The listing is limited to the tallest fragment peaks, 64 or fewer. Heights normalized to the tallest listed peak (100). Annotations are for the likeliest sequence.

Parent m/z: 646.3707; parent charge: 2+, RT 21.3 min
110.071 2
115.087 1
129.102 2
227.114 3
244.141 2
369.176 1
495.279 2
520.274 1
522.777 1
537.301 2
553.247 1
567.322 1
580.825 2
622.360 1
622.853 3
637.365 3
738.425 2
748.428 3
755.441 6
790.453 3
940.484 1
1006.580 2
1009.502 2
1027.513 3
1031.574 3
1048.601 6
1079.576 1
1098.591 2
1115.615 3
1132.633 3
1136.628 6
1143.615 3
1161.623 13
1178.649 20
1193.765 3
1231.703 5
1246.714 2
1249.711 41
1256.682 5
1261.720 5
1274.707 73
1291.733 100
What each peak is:
110.071	imm H
227.114	b2-NH3+
244.141	b2+
520.274	b4-NH3+
522.777	b9-NH3++
537.301	b4+
580.825	b10++
637.365	prec-H2O++
755.441	y7+
790.453	b6+
1031.574	y9-NH3+
1048.601	y9+
1143.615	b10-NH3+
1291.733	prec+
Candidates:
* SRHRPRPSSVL: 0.90
Calculated mass: 1290.7269 Da
Precursor error: -0.0 ppm
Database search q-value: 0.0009
Protein's organism: Homo sapiens
Observed mass: 1290.727 Da
Order not fixed by the main ion series: S1-R2, H3-R4, P5-R6, P7-V10

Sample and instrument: This sample is of Homo sapiens origin. Recorded for this sample: material: lung tumor tissue; clinical group: non-small cell lung carcinoma; extract: MHC class I immunoprecipitation (W6/32), eluted peptides. A protease was not used on the sample before the peptides were measured. Run on orbitrap.